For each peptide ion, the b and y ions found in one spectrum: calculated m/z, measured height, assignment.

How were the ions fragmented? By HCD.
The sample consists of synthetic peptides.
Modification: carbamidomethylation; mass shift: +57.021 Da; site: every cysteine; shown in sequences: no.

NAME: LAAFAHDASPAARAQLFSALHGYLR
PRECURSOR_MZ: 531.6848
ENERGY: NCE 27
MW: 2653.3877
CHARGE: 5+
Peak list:
moz = 185.128 I = 100 ann = b2
moz = 590.997 I = 77 ann = y16+++
moz = 508.288 I = 63 ann = y4
moz = 323.177 I = 55 ann = y5++
moz = 682.029 I = 53 ann = y19+++
moz = 645.347 I = 49 ann = y5
moz = 727.715 I = 42 ann = y20+++
moz = 532.288 I = 41 ann = y9++
moz = 620.008 I = 30 ann = y17+++
moz = 643.687 I = 26 ann = y18+++
moz = 751.394 I = 17 ann = y21+++
moz = 379.719 I = 11 ann = y6++
moz = 256.166 I = 11 ann = b3
moz = 948.989 I = 10 ann = b19++
moz = 913.471 I = 10 ann = b18++
moz = 558.646 I = 8 ann = y15+++
moz = 758.431 I = 8 ann = y6
moz = 884.426 I = 8 ann = b9
moz = 916.500 I = 7 ann = y8
moz = 739.879 I = 7 ann = b15++
moz = 885.992 I = 6 ann = y16++
moz = 415.238 I = 6 ann = y7++
moz = 175.119 I = 6 ann = y1
moz = 458.754 I = 5 ann = y8++
moz = 451.266 I = 4 ann = y3
moz = 800.417 I = 4 ann = y22+++
moz = 363.682 I = 4 ann = b7++
moz = 797.394 I = 4 ann = b8
moz = 1022.540 I = 3 ann = y19++
moz = 534.967 I = 3 ann = y14+++
moz = 829.468 I = 3 ann = y7
moz = 442.717 I = 3 ann = b9++
moz = 306.169 I = 3 ann = b6++
moz = 306.171 I = 3 ann = y8+++
moz = 459.254 I = 3 ann = y12+++
moz = 688.378 I = 2 ann = y12++
moz = 652.859 I = 2 ann = y11++
moz = 796.421 I = 2 ann = b16++
moz = 929.508 I = 2 ann = y17++
moz = 726.357 I = 2 ann = b7
moz = 611.330 I = 1 ann = b6
moz = 403.234 I = 1 ann = b4
moz = 965.026 I = 1 ann = y18++
moz = 1063.568 I = 1 ann = y9
moz = 837.465 I = 1 ann = y15++
moz = 675.849 I = 1 ann = b14++
moz = 588.830 I = 1 ann = y10++
moz = 869.955 I = 1 ann = b17++
moz = 288.203 I = 1 ann = y2

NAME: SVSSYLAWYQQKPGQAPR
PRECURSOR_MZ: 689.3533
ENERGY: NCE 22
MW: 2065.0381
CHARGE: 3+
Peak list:
moz = 940.476 I = 100 ann = y16++
moz = 715.370 I = 47 ann = y12++
moz = 771.912 I = 37 ann = y13++
moz = 679.852 I = 32 ann = y11++
moz = 187.108 I = 31 ann = b2
moz = 896.960 I = 17 ann = y15++
moz = 853.444 I = 16 ann = y14++
moz = 586.812 I = 14 ann = y10++
moz = 625.342 I = 11 ann = y6
moz = 274.140 I = 6 ann = b3
moz = 897.944 I = 5 ann = b16++
moz = 637.319 I = 3 ann = b6
moz = 505.281 I = 3 ann = y9++
moz = 708.356 I = 3 ann = b7
moz = 361.172 I = 2 ann = b4
moz = 377.222 I = 2 ann = y7++
moz = 894.436 I = 2 ann = b8
moz = 524.235 I = 1 ann = b5
moz = 343.209 I = 1 ann = y3
moz = 441.251 I = 1 ann = y8++
moz = 313.174 I = 1 ann = y6++
moz = 272.172 I = 1 ann = y2
moz = 175.119 I = 1 ann = y1

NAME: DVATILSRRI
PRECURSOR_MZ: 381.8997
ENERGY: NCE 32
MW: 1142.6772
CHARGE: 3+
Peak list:
moz = 465.298 I = 100 ann = y8++
moz = 429.780 I = 19 ann = y7++
moz = 215.103 I = 10 ann = b2
moz = 322.714 I = 10 ann = y5++
moz = 379.256 I = 8 ann = y6++
moz = 531.336 I = 5 ann = y4
moz = 266.172 I = 5 ann = y4++
moz = 644.420 I = 4 ann = y5
moz = 132.102 I = 4 ann = y1

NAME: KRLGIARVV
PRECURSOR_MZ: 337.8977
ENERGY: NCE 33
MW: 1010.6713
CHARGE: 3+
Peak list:
moz = 444.293 I = 100 ann = y4
moz = 442.295 I = 19 ann = y8++
moz = 614.398 I = 13 ann = y6
moz = 373.256 I = 13 ann = y3
moz = 557.377 I = 10 ann = y5
moz = 455.309 I = 7 ann = b4
moz = 217.155 I = 5 ann = y2
moz = 727.482 I = 5 ann = y7
moz = 118.086 I = 3 ann = y1
moz = 639.430 I = 2 ann = b6
moz = 285.203 I = 2 ann = b2
moz = 568.393 I = 1 ann = b5
moz = 199.647 I = 1 ann = b3++

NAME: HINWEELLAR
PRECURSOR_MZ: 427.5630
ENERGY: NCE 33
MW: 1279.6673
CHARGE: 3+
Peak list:
moz = 601.367 I = 100 ann = y5
moz = 175.119 I = 84 ann = y1
moz = 359.240 I = 81 ann = y3
moz = 472.324 I = 68 ann = y4
moz = 251.150 I = 59 ann = b2
moz = 246.156 I = 52 ann = y2
moz = 551.273 I = 47 ann = b4
moz = 680.315 I = 22 ann = b5
moz = 365.193 I = 19 ann = b3
moz = 809.358 I = 17 ann = b6

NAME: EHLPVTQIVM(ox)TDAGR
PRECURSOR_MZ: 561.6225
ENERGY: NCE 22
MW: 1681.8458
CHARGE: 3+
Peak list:
moz = 666.288 I = 100 ann = y6
moz = 765.356 I = 79 ann = y7
moz = 805.420 I = 76 ann = b7
moz = 459.756 I = 66 ann = b8++
moz = 918.504 I = 58 ann = b8
moz = 383.182 I = 52 ann = y7++
moz = 519.252 I = 49 ann = y5
moz = 403.214 I = 35 ann = b7++
moz = 878.440 I = 24 ann = y8
moz = 418.204 I = 22 ann = y4
moz = 576.314 I = 21 ann = b5
moz = 509.290 I = 21 ann = b9++
moz = 439.724 I = 10 ann = y8++
moz = 380.193 I = 10 ann = b3
moz = 554.277 I = 7 ann = y10++
moz = 582.808 I = 7 ann = b10++
moz = 503.753 I = 6 ann = y9++